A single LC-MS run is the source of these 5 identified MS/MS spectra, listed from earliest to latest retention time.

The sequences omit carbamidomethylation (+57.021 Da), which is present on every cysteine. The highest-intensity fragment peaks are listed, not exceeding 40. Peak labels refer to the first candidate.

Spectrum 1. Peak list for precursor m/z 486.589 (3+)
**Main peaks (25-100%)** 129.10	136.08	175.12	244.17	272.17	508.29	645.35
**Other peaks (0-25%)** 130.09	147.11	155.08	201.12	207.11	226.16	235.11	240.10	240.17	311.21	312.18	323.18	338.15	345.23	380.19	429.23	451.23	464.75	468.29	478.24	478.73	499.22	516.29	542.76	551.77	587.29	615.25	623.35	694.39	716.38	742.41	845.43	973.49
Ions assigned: [(175.12, "y1"), (345.23, "y3"), (508.29, "y4"), (645.35, "y5"), (323.18, "y5(2+)"), (716.38, "y6"), (845.43, "y7"), (973.49, "y8"), (551.77, "y9(2+)"), (587.29, "y10(2+)"), (478.24, "y8-H2O(2+)"), (478.73, "y8-NH3(2+)"), (542.76, "y9-H2O(2+)"), (338.15, "internal-EAH"), (136.08, "imm. Y")]
Leading candidate: [Carbamyl]-KLAEQEAHYAVR
Match confidence: almost certain, 99%
Lower-ranked matches: none found

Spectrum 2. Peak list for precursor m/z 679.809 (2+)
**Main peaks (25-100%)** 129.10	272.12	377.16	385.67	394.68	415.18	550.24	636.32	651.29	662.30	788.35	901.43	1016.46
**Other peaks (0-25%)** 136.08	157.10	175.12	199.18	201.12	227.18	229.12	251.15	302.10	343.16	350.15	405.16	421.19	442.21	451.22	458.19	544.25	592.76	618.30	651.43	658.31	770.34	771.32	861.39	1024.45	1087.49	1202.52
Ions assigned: [(175.12, "y1"), (550.24, "y4"), (651.29, "y5"), (788.35, "y6"), (394.68, "y6(2+)"), (901.43, "y7"), (451.22, "y7(2+)"), (1016.46, "y8"), (1087.49, "y9"), (544.25, "y9(2+)"), (1202.52, "y10"), (157.10, "b1"), (272.12, "b2"), (343.16, "b3"), (458.19, "b4"), (592.76, "b10(2+)"), (770.34, "y6-H2O"), (771.32, "y6-NH3"), (385.67, "y6-H2O(2+)"), (442.21, "y7-H2O(2+)"), (129.10, "a1"), (201.12, "internal-DI-CO"), (229.12, "internal-DI"), (251.15, "internal-IH"), (302.10, "internal-DAD"), (415.18, "internal-DADI")]
Leading candidate: [Carbamyl]-LDADIHTNTCR
Match confidence: almost certain, 99%
Lower-ranked matches: none found

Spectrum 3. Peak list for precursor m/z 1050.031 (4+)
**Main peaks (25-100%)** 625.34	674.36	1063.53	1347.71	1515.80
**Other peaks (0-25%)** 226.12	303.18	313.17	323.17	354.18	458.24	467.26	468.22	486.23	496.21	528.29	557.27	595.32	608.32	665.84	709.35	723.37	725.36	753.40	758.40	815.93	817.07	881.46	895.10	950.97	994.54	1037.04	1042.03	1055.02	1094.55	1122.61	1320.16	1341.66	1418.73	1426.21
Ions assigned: [(303.18, "y2"), (528.29, "y4"), (625.34, "y5"), (313.17, "y5(2+)"), (753.40, "y6"), (881.46, "y7"), (994.54, "y8"), (1122.61, "y9"), (1347.71, "y11"), (674.36, "y11(2+)"), (1515.80, "y13"), (758.40, "y13(2+)"), (496.21, "b4"), (950.97, "b16(2+)"), (1063.53, "b18(2+)"), (709.35, "b18(3+)"), (1341.66, "b23(2+)"), (608.32, "y5-NH3"), (665.84, "y11-NH3(2+)"), (226.12, "b2-H2O"), (1055.02, "b18-NH3(2+)"), (468.22, "a4"), (323.17, "internal-PQP"), (354.18, "internal-QPQ"), (467.26, "internal-PLQQ"), (486.23, "internal-PPQY"), (557.27, "internal-PPQYA"), (595.32, "internal-PQQLQ"), (723.37, "internal-PQQLQQ")]
Leading candidate: [Carbamyl]-LSDHPPTLPLQQHQHQPQPPQYAPAPQQLQQPPQQR
Match confidence: highly likely, 90%
Lower-ranked matches: none found

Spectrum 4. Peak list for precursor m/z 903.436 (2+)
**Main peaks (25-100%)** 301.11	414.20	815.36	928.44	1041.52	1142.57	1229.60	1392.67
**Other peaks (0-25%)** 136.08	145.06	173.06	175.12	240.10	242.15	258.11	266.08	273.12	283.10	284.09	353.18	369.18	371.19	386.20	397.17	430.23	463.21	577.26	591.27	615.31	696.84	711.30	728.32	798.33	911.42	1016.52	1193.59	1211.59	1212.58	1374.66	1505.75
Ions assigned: [(175.12, "y1"), (463.21, "y3"), (591.27, "y4"), (728.32, "y5"), (815.36, "y6"), (928.44, "y7"), (1041.52, "y8"), (1142.57, "y9"), (1229.60, "y10"), (615.31, "y10(2+)"), (1392.67, "y11"), (696.84, "y11(2+)"), (1505.75, "y12"), (173.06, "b1"), (301.11, "b2"), (414.20, "b3"), (577.26, "b4"), (711.30, "y5-NH3"), (798.33, "y6-NH3"), (911.42, "y7-NH3"), (1211.59, "y10-H2O"), (1212.58, "y10-NH3"), (1374.66, "y11-H2O"), (283.10, "b2-H2O"), (284.09, "b2-NH3"), (397.17, "b3-NH3"), (145.06, "a1"), (273.12, "a2"), (386.20, "a3"), (242.15, "internal-QL"), (136.08, "imm. Y")]
Leading candidate: [Carbamyl]-EQLYSTILSHQCQR
Match confidence: almost certain, 99%
Lower-ranked matches: none found

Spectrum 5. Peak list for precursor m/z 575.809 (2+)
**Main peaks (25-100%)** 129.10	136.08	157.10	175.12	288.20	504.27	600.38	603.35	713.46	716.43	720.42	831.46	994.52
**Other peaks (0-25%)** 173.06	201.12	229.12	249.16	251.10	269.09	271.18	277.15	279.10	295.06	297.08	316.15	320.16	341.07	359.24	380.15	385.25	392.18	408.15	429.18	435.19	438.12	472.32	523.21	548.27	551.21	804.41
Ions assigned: [(175.12, "y1"), (288.20, "y2"), (603.35, "y5"), (716.43, "y6"), (831.46, "y7"), (994.52, "y8"), (157.10, "b1"), (320.16, "b2"), (435.19, "b3"), (548.27, "b4"), (271.18, "y2-NH3"), (129.10, "a1"), (201.12, "internal-VT"), (229.12, "internal-DI"), (251.10, "internal-YD-CO"), (279.10, "internal-YD"), (316.15, "internal-VTD"), (392.18, "internal-YDI"), (136.08, "imm. Y")]
Leading candidate: [Carbamyl]-LYDIVTDLR
Match confidence: almost certain, 99%
Lower-ranked matches: none found

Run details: Sample origin: Homo sapiens. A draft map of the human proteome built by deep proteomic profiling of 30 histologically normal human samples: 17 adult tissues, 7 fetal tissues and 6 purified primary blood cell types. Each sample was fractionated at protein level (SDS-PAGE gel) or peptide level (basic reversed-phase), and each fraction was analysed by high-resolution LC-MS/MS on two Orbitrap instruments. Conditions of this sample: clinical group: histologically normal; time: adult; material: CD4+ T cells; extract: basic reversed-phase peptide fractionation; method: basic reversed-phase fractionation, LTQ Orbitrap Elite; fraction: 23. Peptides were generated by digestion with trypsin. Fragmentation used: HCD.